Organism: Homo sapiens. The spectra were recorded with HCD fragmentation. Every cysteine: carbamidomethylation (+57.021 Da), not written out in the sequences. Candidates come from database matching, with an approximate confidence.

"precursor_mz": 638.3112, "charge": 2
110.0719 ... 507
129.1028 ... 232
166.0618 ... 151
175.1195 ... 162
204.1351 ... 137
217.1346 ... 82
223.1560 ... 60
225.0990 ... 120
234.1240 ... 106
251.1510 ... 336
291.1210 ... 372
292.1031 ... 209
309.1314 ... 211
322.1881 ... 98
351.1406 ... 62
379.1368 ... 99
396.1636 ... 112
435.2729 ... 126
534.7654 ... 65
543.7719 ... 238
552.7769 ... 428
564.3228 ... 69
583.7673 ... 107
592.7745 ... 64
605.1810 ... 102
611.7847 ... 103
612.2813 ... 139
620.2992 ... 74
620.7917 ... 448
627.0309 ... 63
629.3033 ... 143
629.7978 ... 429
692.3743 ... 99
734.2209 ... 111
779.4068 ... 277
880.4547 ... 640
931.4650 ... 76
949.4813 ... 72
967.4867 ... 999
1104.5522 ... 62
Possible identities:
1) GNHSTSQEIFR - near certain, 99%
PTMs: none
Organism: Homo sapiens
Order not fixed by the main ion series: G1-N2, Q7-E8
Annotation: [(110.07, "Imm-H"), (175.12, "y1+"), (225.10, "internal HS"), (291.12, "b3-H2O+"), (292.10, "b3-NH3+"), (309.13, "b3+"), (322.19, "y2+"), (379.14, "b4-NH3+"), (396.16, "b4+"), (435.27, "y3+"), (543.77, "y9-H2O++"), (552.78, "y9++"), (629.30, "precursor-H2O++"), (629.80, "precursor-NH3++"), (692.37, "y5+"), (779.41, "y6+"), (880.45, "y7+"), (949.48, "y8-H2O+"), (967.49, "y8+"), (1104.55, "y9+")]